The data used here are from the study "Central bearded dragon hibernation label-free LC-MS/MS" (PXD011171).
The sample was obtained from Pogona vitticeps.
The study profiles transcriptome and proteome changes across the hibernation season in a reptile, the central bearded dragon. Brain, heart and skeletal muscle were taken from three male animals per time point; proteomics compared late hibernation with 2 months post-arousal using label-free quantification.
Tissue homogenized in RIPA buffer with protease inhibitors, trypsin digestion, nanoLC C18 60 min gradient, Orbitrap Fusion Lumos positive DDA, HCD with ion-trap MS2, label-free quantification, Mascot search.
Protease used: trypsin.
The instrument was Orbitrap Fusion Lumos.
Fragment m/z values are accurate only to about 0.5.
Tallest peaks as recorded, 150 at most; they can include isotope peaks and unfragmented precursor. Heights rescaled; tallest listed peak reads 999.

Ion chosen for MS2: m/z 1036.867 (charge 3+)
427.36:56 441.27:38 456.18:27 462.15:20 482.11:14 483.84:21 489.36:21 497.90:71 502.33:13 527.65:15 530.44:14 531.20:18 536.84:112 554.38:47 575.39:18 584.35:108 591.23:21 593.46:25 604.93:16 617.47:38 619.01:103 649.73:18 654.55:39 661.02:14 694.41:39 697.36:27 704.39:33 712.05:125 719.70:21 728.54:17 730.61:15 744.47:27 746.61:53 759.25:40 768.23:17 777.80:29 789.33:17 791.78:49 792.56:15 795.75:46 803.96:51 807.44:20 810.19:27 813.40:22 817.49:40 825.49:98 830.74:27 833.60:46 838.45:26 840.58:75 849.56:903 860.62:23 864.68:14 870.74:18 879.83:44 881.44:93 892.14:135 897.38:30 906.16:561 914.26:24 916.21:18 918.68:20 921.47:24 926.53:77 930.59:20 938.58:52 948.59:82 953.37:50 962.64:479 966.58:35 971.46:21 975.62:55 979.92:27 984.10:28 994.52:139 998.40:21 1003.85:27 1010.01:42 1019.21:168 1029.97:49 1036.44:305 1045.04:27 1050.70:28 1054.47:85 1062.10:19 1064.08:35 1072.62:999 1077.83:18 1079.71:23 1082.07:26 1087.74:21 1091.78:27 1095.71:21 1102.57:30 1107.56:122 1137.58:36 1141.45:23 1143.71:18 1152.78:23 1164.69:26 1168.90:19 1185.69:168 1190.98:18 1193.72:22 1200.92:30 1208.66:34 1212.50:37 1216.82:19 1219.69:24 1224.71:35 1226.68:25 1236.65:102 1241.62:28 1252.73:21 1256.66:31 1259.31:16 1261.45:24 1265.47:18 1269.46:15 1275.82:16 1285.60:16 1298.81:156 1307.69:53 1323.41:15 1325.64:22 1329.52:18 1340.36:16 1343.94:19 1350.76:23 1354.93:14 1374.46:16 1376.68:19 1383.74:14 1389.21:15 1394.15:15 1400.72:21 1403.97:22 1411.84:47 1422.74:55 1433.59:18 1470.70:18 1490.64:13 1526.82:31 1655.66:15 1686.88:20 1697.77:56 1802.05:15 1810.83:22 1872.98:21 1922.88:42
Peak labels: 489.36 y4 | 536.84 y10++ | 584.35 b5 | 617.47 y5 | 619.01 b10++ | 712.05 b12++ or b18+++ | 744.47 b6 | 746.61 y6 | 825.49 b22-H2O+++ | 833.60 y7 | 849.56 b14++ | 881.44 b7 | 906.16 b15++ | 948.59 b25-H2O+++ | 962.64 b16++ | 975.62 y9 | 994.52 b8 | 1019.21 b17++ | 1072.62 y10 | 1107.56 b9 | 1185.69 y11 | 1236.65 b10 | 1298.81 y12 | 1307.69 b11 | 1411.84 y13 | 1422.74 b12 | 1526.82 y14 | 1686.88 y15 | 1697.77 b14 | 1810.83 b15 | 1872.98 y17
Assignment: AQRLDC[Carbamidomethyl]HILEADC[Carbamidomethyl]DILIPAASEKQLTK (prob. 0.99)
Modifications: carbamidomethylation on C6 and carbamidomethylation on C13
Chemical formula: C132H222N38O44S2
Monoisotopic mass: 3107.5744 Da
Intensity explained: 59%
Protein: Glutamate dehydrogenase 1, mitochondrial (GLUD1, A0A6J0ULL7)
Residues: 362-388
Taxon: Pogona vitticeps
Precursor neutral mass: 3107.579 Da
Stretches of unproven order: A1-D5, Q24-K27